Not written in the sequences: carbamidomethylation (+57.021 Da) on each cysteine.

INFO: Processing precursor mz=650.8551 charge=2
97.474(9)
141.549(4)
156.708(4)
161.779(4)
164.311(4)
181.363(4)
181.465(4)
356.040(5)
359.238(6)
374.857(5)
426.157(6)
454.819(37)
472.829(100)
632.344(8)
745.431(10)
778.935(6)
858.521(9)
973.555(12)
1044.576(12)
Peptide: QQADIICLLAR
Estimated confidence: very strong
Could also be: -
Calculated monoisotopic mass: 1299.6969 Da
Precursor error: -1.0 ppm
Backbone bonds with an ion: 6 of 10
Species: Paramecium tetraurelia
Stretches of unproven order: C7-L8, L9-R11
Interpreted peaks:
97.474(9) <none>
141.549(4) <none>
156.708(4) <none>
161.779(4) <none>
164.311(4) <none>
181.363(4) <none>
181.465(4) <none>
356.040(5) <none>
359.238(6) <y3>
374.857(5) <none>
426.157(6) <b4-NH3>
454.819(37) <none>
472.829(100) <none>
632.344(8) <y5>
745.431(10) <y6>
778.935(6) <none>
858.521(9) <y7>
973.555(12) <y8>
1044.576(12) <y9>

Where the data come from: The sample material stems from Paramecium tetraurelia. The study asks how the Paramecium PiggyMac (Pgm) domesticated transposase and its PgmL partners are targeted during programmed DNA elimination. Proximity labelling proteomes of Pgm and PgmL4a revealed condensin I subunits, and immunoprecipitations of a developmental condensin tested its physical links to the cleavage machinery. Proteolytic enzyme: trypsin. Measured on timsTOF Pro 2.